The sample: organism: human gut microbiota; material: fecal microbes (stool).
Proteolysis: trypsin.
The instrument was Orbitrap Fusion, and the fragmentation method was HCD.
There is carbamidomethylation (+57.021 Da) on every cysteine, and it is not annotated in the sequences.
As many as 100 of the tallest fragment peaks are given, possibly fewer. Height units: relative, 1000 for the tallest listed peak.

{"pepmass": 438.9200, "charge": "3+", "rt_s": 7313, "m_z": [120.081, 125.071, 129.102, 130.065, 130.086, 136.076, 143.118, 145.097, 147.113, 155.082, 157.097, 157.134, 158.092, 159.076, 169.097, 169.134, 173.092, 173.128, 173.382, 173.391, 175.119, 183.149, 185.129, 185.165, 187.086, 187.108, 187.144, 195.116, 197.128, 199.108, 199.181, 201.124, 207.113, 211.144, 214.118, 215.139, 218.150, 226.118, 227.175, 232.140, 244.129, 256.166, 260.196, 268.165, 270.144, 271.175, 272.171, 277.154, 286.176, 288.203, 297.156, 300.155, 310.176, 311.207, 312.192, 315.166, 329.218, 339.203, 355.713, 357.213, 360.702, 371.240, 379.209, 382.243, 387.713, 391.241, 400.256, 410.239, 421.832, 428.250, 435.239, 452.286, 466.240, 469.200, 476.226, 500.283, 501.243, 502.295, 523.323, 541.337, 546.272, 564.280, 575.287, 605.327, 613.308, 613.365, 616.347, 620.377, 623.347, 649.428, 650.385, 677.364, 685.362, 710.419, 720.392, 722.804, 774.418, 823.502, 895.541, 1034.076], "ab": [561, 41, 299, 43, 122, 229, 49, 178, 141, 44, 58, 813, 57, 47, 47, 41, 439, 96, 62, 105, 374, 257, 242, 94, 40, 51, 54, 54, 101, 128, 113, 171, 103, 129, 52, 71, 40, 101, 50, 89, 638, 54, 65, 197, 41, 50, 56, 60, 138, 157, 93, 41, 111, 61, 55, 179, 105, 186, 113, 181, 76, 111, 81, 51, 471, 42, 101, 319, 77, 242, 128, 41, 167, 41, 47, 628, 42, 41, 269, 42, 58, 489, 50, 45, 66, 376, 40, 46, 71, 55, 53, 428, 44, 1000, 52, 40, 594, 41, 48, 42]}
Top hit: ALTAAIPLEM(ox)IR
ID confidence: firm, 99%
Precursor error: +0.4 ppm; Explained intensity: 58%; Cleavages seen: 10 of 11; Observed mass: 1313.738 Da
Peak annotations: y1 175.12 | y2 288.20 | y3 435.24 | y4 564.28 | y5 677.36 | y6 774.42 | y6^2+ 387.71 | b2 185.13 | b3 286.18 | b4 357.21 | b5 428.25 | b6 541.34 | y1-17 158.09 | y2-17 271.18 | y3-64 371.24 | y4-64 500.28 | y4-18 546.27 | y5-64 613.37 | y6-64 710.42 | y6-64^2+ 355.71 | y7-64 823.50 | b3-18 268.17 | b4-18 339.20 | b5-18 410.24 | b6-18 523.32 | b7-18 620.38 | a2 157.13 | a4 329.22 | a5 400.26 | TAA-18 internal 226.12 | TAA internal 244.13 | AAI internal 256.17